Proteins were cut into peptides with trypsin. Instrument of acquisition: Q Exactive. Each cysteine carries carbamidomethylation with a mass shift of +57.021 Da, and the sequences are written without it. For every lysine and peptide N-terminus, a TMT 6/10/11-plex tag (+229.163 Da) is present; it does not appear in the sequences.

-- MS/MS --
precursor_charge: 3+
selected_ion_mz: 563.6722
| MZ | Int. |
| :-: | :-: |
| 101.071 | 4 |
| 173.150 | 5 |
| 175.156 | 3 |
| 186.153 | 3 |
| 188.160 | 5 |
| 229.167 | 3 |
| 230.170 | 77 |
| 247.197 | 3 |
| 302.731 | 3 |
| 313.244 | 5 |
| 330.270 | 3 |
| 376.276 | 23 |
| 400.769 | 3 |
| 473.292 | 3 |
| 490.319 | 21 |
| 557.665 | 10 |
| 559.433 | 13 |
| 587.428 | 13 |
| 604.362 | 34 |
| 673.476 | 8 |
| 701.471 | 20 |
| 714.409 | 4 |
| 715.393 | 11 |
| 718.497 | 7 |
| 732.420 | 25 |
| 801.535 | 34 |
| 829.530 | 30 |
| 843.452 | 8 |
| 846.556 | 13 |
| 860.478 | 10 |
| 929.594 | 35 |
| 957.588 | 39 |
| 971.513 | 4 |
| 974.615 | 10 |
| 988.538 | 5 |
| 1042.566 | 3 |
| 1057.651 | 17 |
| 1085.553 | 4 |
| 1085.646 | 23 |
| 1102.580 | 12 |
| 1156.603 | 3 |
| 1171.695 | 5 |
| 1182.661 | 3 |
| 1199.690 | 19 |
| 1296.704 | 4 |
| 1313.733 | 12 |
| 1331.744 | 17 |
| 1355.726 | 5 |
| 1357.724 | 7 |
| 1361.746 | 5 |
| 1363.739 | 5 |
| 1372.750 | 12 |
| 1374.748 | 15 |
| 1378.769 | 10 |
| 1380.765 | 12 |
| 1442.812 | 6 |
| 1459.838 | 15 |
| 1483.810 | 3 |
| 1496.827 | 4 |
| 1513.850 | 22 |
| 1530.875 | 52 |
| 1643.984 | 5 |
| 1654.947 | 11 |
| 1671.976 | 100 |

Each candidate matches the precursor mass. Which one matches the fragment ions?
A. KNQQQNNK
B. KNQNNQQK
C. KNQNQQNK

Chosen: A (KNQQQNNK).

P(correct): 0.99
Peaks accounted for: [(376.28, "y1"), (490.32, "y2"), (604.36, "y3"), (732.42, "y4"), (860.48, "y5"), (988.54, "y6"), (1102.58, "y7"), (587.43, "b1"), (701.47, "b2"), (829.53, "b3"), (957.59, "b4"), (1085.65, "b5"), (1199.69, "b6"), (1313.73, "b7"), (473.29, "y2-NH3"), (714.41, "y4-H2O"), (715.39, "y4-NH3"), (843.45, "y5-NH3"), (971.51, "y6-NH3"), (1085.55, "y7-NH3"), (1182.66, "b6-NH3"), (1296.70, "b7-NH3"), (559.43, "a1"), (673.48, "a2"), (801.54, "a3"), (929.59, "a4"), (1057.65, "a5"), (1171.70, "a6"), (557.67, "prec-H2O^3"), (101.07, "imm Q"), (230.17, "cleaved tag")]